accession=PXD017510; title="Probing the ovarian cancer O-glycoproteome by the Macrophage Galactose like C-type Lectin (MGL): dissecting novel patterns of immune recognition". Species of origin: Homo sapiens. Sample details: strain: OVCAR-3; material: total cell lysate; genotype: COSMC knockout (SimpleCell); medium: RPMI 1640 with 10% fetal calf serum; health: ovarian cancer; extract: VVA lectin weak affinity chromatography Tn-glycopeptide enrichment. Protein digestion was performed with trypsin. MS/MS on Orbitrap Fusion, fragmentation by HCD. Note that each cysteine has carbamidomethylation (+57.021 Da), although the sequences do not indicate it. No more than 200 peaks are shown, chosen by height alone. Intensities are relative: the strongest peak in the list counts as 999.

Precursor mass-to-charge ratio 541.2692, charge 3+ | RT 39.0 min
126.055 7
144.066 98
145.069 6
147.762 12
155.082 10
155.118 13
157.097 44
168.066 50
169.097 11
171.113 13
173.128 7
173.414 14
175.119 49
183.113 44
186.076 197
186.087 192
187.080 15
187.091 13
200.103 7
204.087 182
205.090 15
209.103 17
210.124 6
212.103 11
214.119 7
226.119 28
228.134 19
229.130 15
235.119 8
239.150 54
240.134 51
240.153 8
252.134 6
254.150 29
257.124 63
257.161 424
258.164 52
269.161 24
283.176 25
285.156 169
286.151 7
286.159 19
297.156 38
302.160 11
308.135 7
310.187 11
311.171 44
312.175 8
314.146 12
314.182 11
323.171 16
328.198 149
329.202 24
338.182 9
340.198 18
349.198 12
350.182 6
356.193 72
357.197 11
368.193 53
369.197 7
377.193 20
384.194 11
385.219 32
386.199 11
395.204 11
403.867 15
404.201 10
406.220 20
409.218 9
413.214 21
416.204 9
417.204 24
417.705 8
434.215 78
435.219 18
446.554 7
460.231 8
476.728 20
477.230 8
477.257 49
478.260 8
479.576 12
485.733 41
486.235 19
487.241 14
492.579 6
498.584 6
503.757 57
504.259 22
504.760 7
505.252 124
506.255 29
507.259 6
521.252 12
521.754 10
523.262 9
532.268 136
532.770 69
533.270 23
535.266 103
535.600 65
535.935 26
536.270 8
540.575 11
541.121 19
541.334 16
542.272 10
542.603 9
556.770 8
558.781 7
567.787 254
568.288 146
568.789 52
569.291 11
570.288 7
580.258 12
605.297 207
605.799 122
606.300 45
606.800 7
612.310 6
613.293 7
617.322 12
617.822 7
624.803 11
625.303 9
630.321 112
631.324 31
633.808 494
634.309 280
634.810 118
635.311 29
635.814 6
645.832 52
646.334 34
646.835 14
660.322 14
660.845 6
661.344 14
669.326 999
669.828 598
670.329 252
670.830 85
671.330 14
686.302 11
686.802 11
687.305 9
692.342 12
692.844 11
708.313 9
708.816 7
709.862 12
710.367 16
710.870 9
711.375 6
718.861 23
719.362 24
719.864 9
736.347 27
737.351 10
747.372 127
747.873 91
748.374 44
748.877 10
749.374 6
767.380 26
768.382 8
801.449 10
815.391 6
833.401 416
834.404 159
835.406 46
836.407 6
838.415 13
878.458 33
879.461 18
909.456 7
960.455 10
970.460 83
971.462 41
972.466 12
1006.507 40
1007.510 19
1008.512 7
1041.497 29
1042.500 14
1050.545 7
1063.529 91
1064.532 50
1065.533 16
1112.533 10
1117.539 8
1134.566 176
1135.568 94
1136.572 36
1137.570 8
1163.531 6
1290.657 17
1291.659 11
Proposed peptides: {"GAGVAGPAAHPGVS(hexnac)DR": "90%"}
Monoisotopic mass: 1620.7856 Da; Precursor error: +0.1 ppm; Bond coverage: 12 of 15; Source protein: Glucoside xylosyltransferase 1 (GXYLT1, Q4G148); Position in protein: 59-74; Species: Homo sapiens; Precursor neutral mass: 1620.786 Da; Order not fixed by the main ion series: G1-A2, G12-V13, S14-D15
Labelled peaks:
- y12(2+), 669.326
- y12(2+) 13C, 669.828
- y11(2+), 633.808
- a4, 257.161
- y6, 833.401
- y11(2+) 13C, 634.309
- y12(2+) 13C2, 670.329
- y10(2+), 605.297
- b3, 186.087
- b4, 285.156
- y6 13C, 834.404
- a5, 328.198
- y14(2+), 747.372
- y10(2+) 13C, 605.799
- y11(2+) 13C2, 634.810
- p-H2O(3+), 535.266
- y14(2+) 13C, 747.873
- y12(2+) 13C3, 670.830
- y7, 970.460
- b5, 356.193
- p-H2O(3+) 13C, 535.600
- a4 13C, 258.164
- internal PAA, 240.134
- y1, 175.119
- y6 13C2, 835.406
- y10(2+) 13C2, 606.300
- y14(2+) 13C2, 748.374
- internal GV, 157.097
- y7(2+), 485.733
- y7 13C, 971.462
- internal AGPA, 297.156
- a6, 385.219
- y11(2+) 13C3, 635.311
- y8, 1041.497
- internal PGV, 254.150
- internal AGP, 226.119
- y5, 736.347
- p-H2O(3+) 13C2, 535.935
- y6(2+), 417.204
- a5 13C, 329.202
- y13(2+) 13C, 719.362
- y13(2+), 718.861
- b6, 413.214
- internal PAAH, 377.193
- y7-H2O(2+), 476.728
- b4 13C, 286.159
- internal AGV, 228.134
- y7(2+) 13C, 486.235
- internal AH, 209.103
- y13-H2O(2+) 13C, 710.367
- y8 13C, 1042.500
- y12-H2O(2+), 660.322
- b3 13C, 187.091
- internal VA, 171.113
- y8(2+), 521.252
- y7 13C2, 972.466
- y13(3+), 479.576
- y3, 580.258
- y13-H2O(2+), 709.862
- b10(2+), 395.204
- internal PA, 169.097
- y11-H2O(2+), 624.803
- b5 13C, 357.197
- b10-H2O(2+), 386.199
- y14(2+) 13C3, 748.877
- y5 13C, 737.351
- internal GP, 155.082
- y9, 1112.533
- y8(2+) 13C, 521.754
- b5-H2O, 338.182
- y11-H2O(2+) 13C, 625.303
- y13(2+) 13C2, 719.864
- y13-H2O(2+) 13C2, 710.870
- internal HP, 235.119
- y7-H2O(2+) 13C, 477.230
- y6(2+) 13C, 417.705
- y9(2+), 556.770
- p-H2O(3+) 13C3, 536.270
- y10(2+) 13C3, 606.800
- y6 13C3, 836.407
- y6-H2O, 815.391
- y13-H2O(2+) 13C3, 711.375
- y14(3+), 498.584